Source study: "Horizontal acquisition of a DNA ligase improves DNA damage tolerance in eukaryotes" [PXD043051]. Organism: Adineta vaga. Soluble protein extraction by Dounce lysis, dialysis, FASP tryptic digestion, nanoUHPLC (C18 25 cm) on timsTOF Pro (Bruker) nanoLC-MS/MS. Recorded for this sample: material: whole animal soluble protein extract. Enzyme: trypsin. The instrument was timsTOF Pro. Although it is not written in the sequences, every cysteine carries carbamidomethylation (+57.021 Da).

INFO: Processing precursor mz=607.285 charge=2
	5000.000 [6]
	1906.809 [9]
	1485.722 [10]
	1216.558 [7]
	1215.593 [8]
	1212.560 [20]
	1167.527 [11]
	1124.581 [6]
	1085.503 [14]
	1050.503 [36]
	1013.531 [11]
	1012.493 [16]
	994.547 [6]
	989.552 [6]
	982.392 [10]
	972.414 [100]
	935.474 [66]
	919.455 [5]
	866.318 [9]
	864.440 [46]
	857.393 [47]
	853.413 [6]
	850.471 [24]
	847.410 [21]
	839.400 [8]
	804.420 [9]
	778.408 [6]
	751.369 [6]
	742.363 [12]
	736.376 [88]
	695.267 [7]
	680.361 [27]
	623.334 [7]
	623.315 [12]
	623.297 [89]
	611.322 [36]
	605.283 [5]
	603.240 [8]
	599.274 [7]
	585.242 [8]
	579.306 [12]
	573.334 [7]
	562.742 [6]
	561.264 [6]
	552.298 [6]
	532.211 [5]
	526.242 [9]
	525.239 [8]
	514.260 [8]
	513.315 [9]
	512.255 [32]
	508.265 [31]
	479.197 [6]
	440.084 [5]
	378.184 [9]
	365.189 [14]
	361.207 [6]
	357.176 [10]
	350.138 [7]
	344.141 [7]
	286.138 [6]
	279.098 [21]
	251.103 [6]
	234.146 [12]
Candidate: AGIDDMVFMSK, probability 99%
Molecular formula: C52H84N12O17S2
Calculated monoisotopic mass: 1212.5519 Da
Explained intensity: 28%
Bond coverage: 8 of 10
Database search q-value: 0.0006
Neutral mass: 1212.555 Da
Order not fixed by the main ion series: A1-G2, S10-K11
Assigned peaks:
234.146 → y2
365.189 → y3
512.255 → y4
611.322 → y5
742.363 → y6
857.393 → y7
972.414 → y8
1085.503 → y9
357.176 → b4
603.240 → b6
585.242 → b6-H2O
286.138 → internal GID
378.184 → internal MVF